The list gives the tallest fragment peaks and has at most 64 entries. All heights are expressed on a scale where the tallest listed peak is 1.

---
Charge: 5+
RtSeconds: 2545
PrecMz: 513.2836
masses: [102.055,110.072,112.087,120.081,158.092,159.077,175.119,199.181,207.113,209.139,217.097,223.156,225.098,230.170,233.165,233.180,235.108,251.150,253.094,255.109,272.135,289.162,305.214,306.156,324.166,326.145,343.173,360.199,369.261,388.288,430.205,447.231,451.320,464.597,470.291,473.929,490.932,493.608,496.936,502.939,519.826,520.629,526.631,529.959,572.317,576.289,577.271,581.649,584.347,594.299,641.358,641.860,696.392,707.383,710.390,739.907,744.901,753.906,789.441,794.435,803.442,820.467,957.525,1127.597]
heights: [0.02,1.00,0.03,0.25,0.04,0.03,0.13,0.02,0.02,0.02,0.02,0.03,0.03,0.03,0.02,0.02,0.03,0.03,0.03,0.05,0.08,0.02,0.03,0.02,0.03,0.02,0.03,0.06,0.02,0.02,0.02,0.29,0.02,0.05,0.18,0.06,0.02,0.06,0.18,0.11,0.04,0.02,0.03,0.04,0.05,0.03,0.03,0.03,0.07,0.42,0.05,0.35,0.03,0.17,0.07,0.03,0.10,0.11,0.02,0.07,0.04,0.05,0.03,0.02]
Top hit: [+304.2071]-K[+304.2071]SDVEDHSVHLLFSANR [very high]
Precursor mass error: -1.2 ppm; Intensity explained: 85%; Bond coverage: 15 of 16; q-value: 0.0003; From protein: Thymidylate kinase (DTYMK, P23919); Protein positions: 60-76; Precursor neutral mass: 2561.382 Da
Assigned peaks:
ion	m/z
immonium H	110.072
y5	594.299
b6 2+	641.860
y4	447.231
immonium F	120.081
b3 2+	470.291
y6	707.383
y1	175.119
b8 2+	753.906
b8 3+	502.939
b8-H2O 2+	744.901
y2-NH3	272.135
b5 2+	584.347
b7 2+	710.390
b9-H2O 2+	794.435
b7 3+	473.929
y3	360.199
y10 2+	572.317
y7	820.467
y1-NH3	158.092
b9 2+	803.442
b4 2+	519.826
y5-NH3	577.271
HS internal	225.098
HSV internal	324.166
y8	957.525
y3-NH3	343.173
cleaved tag	305.214
HL-CO internal	223.156
SA internal	159.077
immonium R-NH3	112.087
FS internal	235.108
y5-H2O	576.289
b10 3+	581.649
HL internal	251.150
DH internal	253.094
immonium E	102.055
y4-NH3	430.205
FS-H2O internal	217.097
b1 2+	369.261
y2	289.162
FS-CO internal	207.113
HSV-H2O internal	306.156

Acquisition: Origin (species): Homo sapiens. The sample: strain: PC3; fraction: 12. The proteins were cleaved with trypsin. Measured on Q Exactive (HCD).